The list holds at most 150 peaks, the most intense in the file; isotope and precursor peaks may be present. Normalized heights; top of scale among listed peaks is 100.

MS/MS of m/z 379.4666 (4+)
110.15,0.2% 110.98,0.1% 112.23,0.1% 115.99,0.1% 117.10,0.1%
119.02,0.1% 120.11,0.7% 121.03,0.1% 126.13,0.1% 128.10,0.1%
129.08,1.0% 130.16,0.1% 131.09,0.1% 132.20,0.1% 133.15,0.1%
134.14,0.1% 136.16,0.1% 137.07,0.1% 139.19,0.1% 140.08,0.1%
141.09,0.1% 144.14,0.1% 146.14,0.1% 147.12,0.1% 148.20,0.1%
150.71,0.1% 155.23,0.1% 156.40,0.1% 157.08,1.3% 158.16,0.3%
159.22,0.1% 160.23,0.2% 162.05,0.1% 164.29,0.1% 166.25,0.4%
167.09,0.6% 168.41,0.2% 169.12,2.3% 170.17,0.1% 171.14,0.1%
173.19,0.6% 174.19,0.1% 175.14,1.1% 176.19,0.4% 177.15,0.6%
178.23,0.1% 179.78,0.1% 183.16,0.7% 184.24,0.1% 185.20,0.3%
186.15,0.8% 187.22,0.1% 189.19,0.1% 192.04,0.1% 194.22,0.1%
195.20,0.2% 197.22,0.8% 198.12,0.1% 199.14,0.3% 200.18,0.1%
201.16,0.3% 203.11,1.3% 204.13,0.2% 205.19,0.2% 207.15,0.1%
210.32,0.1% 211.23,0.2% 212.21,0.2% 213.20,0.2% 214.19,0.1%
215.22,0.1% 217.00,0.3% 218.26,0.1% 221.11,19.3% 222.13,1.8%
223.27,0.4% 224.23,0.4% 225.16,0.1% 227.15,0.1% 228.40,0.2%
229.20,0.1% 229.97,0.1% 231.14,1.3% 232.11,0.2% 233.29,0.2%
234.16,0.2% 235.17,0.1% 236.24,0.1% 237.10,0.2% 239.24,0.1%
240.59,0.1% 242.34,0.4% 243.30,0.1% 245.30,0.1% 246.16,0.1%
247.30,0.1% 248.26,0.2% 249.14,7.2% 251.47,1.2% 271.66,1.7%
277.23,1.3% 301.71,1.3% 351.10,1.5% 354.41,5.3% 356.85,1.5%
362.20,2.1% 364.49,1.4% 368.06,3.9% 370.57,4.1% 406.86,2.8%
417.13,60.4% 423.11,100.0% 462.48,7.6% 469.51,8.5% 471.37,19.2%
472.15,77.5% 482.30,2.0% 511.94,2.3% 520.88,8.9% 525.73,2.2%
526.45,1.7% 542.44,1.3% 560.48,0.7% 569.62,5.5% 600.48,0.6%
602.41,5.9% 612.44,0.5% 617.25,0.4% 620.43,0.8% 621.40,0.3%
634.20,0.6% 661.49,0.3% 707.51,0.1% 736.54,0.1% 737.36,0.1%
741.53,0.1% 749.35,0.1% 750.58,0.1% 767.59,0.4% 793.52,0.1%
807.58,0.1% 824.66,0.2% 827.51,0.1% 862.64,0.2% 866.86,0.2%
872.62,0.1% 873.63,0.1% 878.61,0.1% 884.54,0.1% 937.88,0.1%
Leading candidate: TFESIGKPLPNRR (confidence 0.99)
PTMs: none; Elemental formula: C67H111N21O19; Monoisotopic mass: 1513.8365 Da; Precursor error: +0.5 ppm; Bond coverage: 5 of 12; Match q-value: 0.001; Order not fixed by the main ion series: G6-R13
Peak assignments: [(469.51, "y8²⁺"), (525.73, "y9²⁺"), (569.62, "y10²⁺"), (423.11, "y11³⁺"), (472.15, "y12³⁺"), (249.14, "b2"), (417.13, "y11-H2O³⁺"), (221.11, "a2")]

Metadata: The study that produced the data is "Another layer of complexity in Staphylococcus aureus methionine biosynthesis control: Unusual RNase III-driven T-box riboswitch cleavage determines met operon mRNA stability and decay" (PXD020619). Origin (species): Staphylococcus aureus subsp. aureus str. Newman. Proteolytic enzyme: trypsin. MS2 resolution: low (0.5 m/z tolerance).